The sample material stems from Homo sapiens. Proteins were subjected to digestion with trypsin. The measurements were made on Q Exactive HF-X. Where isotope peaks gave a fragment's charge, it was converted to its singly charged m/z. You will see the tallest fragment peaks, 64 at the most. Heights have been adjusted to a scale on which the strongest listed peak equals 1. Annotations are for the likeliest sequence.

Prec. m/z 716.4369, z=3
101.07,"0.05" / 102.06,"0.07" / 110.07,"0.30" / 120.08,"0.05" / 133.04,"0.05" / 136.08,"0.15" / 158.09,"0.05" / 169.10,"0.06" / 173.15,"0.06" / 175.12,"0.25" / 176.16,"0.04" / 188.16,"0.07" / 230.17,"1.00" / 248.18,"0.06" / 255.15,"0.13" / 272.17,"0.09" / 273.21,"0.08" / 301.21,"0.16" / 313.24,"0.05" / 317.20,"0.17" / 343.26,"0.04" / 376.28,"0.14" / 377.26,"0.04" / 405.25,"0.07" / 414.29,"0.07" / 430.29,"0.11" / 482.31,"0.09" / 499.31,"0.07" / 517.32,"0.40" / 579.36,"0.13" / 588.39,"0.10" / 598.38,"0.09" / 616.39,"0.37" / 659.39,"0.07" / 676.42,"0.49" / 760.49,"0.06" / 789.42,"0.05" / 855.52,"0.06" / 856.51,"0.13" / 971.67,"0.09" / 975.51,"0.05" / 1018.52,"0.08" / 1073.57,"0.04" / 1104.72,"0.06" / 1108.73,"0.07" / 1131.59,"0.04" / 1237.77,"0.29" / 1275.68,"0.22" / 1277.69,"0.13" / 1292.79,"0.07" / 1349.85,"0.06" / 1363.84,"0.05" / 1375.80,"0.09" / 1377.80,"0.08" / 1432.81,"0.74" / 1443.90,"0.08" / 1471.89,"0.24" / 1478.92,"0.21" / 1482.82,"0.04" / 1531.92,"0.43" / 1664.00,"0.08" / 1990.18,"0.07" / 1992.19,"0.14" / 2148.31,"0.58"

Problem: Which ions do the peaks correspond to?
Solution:
  158.09 y1-NH3
  175.12 y1
  230.17 intact tag
  255.15 y2-NH3
  272.17 y2
  317.20 b1
  405.25 int(PPPL)
  430.29 b2
  482.31 y4
  499.31 b3-H2O
  517.32 b3
  579.36 y5
  588.39 a4
  598.38 b4-H2O
  616.39 b4
  659.39 y6-NH3
  676.42 y6
  855.52 b7
  1104.72 y8
  1292.79 y10
  1363.84 y11
  1443.90 a11
  1471.89 b11
  1531.92 y13

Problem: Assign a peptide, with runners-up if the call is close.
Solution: (tmt)-SLSVPAASTAK(tmt)PPPLPR [99%]

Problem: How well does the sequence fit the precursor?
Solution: The m/z calculates to 716.4366, so the error is +0.4 ppm.

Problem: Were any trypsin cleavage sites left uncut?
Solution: Zero missed sites.

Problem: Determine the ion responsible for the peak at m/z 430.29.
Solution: m/z 430.29 corresponds to b2, i.e. the first 2 residues (SL), charge 1+.